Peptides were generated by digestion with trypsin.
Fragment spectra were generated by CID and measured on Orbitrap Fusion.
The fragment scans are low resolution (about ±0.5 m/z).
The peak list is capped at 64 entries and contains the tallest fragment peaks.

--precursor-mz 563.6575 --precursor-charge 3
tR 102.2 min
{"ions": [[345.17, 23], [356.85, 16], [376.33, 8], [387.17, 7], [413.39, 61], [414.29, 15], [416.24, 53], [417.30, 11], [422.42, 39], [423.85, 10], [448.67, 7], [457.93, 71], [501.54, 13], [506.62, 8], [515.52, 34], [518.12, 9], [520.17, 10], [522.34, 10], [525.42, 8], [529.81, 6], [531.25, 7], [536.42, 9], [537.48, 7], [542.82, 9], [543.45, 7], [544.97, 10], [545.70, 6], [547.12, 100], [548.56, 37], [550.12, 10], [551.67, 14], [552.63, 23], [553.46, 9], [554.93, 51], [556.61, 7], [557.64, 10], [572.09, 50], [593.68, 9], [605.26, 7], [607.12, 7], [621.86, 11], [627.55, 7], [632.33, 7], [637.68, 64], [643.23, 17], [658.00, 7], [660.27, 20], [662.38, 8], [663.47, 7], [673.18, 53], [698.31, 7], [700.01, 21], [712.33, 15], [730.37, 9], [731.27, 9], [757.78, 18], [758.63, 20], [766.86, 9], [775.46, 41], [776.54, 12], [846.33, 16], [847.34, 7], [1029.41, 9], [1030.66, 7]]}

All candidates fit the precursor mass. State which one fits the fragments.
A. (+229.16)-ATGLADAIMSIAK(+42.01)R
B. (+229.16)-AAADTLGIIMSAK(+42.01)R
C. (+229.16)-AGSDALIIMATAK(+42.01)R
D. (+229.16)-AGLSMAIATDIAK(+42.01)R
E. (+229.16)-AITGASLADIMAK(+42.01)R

Answer: E
Match counts for b and y ions: 7 for A, 5 for B, 4 for C, 4 for D and 14 for E.

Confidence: high, 99%
Ion assignments:
  345.17 y2
  416.24 y3
  547.12 y4
  660.27 y5
  775.46 y6
  846.33 y7
  423.85 y7²⁺
  643.23 b5
  730.37 b6
  422.42 b7²⁺
  457.93 b8²⁺
  1029.41 b9
  515.52 b9²⁺
  637.68 b11²⁺
  673.18 b12²⁺
  757.78 b13²⁺
  712.33 b6-H2O
  413.39 b7-H2O²⁺
  448.67 b8-H2O²⁺
  572.09 b10²⁺ or b4
  557.64 parent-H2O³⁺
  417.30 y3 M+1
  776.54 y6 M+1
  847.34 y7 M+1